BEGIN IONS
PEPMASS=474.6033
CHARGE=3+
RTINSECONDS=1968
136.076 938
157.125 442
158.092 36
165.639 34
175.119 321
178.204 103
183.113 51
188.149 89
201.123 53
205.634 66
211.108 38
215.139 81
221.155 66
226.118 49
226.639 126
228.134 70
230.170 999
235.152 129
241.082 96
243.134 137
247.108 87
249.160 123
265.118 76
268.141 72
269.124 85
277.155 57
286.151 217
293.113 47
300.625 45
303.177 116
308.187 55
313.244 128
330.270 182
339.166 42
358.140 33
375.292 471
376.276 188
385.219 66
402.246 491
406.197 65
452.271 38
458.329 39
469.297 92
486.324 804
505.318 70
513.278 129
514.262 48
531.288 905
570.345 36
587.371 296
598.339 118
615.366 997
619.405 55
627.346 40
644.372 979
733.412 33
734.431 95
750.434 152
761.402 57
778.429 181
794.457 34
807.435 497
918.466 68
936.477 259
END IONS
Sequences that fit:
1. K[+229.1629]QEYLEVQR [high]
Formula: C60[13C]4H105N16[15N]O19; Explained intensity: 78%; Backbone bonds with an ion: 7 of 8; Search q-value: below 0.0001; Stretches of unproven order: K1-Q2
What each peak is: 230.17 cleaved tag, 615.37 b3, 644.37 y5, 136.08 imm Y, 531.29 y4, 486.32 b2, 807.44 y6, 402.25 y3, 175.12 y1, 587.37 a3, 936.48 y7, 286.15 y2-NH3, 330.27 a1, 778.43 b4, 750.43 a4, 243.13 int(LE), 235.15 b2-NH3 2+, 513.28 y4-H2O, 249.16 int(YL-CO), 598.34 b3-NH3, 303.18 y2, 469.30 b2-NH3, 215.14 int(LE-CO), 265.12 int(EY-CO), 228.13 int(VQ), 918.47 y7-H2O, 385.22 y3-NH3, 406.20 int(EYL), 277.16 int(YL), 761.40 b4-NH3, 308.19 b3 2+, 514.26 y4-NH3, 293.11 int(EY), 627.35 y5-NH3, 458.33 a2, 158.09 y1-NH3

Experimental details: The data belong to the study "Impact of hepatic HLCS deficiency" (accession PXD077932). The sample originates from Mus musculus. Recorded for this sample: run type: fraction series; material: liver; genotype: Hlcs floxed; time: 24 h fasted; tmt mix: eGFP-injected control and iCre-injected Hlcs liver knockout; fraction: 24. Peptides were produced with trypsin as the protease. Fragment spectra were generated by HCD and measured on Orbitrap Fusion Lumos.